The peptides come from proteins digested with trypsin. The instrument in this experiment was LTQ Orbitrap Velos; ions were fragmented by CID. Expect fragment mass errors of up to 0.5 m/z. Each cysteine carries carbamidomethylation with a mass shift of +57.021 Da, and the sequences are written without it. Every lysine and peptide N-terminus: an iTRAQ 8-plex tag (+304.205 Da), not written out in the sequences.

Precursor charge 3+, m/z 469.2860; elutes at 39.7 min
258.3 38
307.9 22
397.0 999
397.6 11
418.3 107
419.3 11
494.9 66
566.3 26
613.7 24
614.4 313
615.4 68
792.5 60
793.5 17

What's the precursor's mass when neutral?
With 1.00728 as the proton mass, (m/z − 1.00728) × 3 = 1404.836 Da.

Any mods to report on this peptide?
No, none.

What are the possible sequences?
IPVPEDK
Match probability: 95%

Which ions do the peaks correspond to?
258.3,b2(2+)
307.9,b3(2+)
397.0,y4(2+)
418.3,b1
419.3,b1 M+1
494.9,y6(2+)
566.3,y2
614.4,b3
615.4,b3 M+1
792.5,y4
793.5,y4 M+1

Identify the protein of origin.
ATP synthase peripheral stalk subunit d, mitochondrial (Atp5pd, P31399, Rattus norvegicus), residues 79 to 85; it is shared, with other genes numbering 3.

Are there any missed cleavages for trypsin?
None present.